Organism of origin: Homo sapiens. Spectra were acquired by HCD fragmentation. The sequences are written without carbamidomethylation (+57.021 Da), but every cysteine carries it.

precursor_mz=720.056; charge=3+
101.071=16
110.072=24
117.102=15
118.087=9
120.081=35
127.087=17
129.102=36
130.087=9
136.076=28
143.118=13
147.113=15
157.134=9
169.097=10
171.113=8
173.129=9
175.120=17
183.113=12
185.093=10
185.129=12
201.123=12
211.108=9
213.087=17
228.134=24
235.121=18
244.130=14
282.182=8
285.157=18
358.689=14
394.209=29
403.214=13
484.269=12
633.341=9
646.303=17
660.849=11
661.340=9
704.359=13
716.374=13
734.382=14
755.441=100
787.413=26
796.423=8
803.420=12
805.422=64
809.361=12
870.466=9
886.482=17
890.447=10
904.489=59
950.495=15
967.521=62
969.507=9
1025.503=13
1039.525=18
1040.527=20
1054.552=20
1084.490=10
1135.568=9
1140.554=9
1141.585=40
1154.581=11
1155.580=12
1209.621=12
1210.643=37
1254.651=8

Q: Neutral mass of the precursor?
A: The value is 2157.146 Da, the product of (m/z − 1.00728) and 3.

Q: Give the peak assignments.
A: 118.087 is y1 +V; 403.214 is y4 +GEV; 755.441 is y7 +PVR; 870.466 is y8 +D; 967.521 is y9 +P; 484.269 is y9(2+); 1054.552 is y10 +S; 1141.585 is y11 +S; 235.121 is b2 +HP; 633.341 is b6; 734.382 is b7 +T; 805.422 is b8 +A; 904.489 is b9 +V; 950.495 is y9-17; 716.374 is b7-18; 358.689 is b7-18(2+); 787.413 is b8-18; 394.209 is b8-18(2+); 886.482 is b9-18; 143.118 is int AV-28; 169.097 is int PA; 171.113 is int AV; 173.129 is int IS-28; 183.113 is int IS-18; 185.093 is int SP; 201.123 is int IS; 213.087 is int PD; 110.072 is imm(H)

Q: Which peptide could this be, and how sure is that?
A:
* HPAVVETAVISSPDPVRGEVV, probability 99%